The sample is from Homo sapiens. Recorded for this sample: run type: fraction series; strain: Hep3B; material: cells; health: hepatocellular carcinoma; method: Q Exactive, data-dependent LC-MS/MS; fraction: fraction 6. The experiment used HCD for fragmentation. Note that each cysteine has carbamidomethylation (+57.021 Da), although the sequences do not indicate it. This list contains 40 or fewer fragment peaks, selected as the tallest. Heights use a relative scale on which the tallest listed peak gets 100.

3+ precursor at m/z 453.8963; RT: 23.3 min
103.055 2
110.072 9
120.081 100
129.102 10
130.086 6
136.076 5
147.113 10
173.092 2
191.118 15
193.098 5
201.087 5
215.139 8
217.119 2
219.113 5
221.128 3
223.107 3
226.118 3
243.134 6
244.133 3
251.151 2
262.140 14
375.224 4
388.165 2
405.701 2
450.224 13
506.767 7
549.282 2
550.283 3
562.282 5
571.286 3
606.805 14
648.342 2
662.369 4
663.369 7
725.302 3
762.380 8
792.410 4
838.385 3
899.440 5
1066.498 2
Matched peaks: 147.113: y1 +K, 262.140: y2 +D, 375.224: y3 +I, 648.342: y5 +CI, 762.380: y6 +N, 899.440: y7 +H, 450.224: y7++, 506.767: y8++ +L, 571.286: y9++ +E, 606.805: y10++ +A, 219.113: b2 +FA, 129.102: y1-H2O, 130.086: y1-NH3, 562.282: y9-H2O++, 191.118: a2, 173.092: int(AE-CO), 201.087: int(AE), 215.139: int(EL-CO), 243.134: int(EL), 251.151: int(LH), 388.165: int(NCI), 110.072: immonium H, 120.081: immonium F
Sequence: FAELHNCIIDK
Estimated confidence: very high
Other candidates: none in contention
Chemical formula: C60H94N16O18S
Calculated mass: 1358.6653 Da
Bonds covered: 9 of 10
Precursor neutral mass: 1358.667 Da
Order not shown by the fragments: C7-I8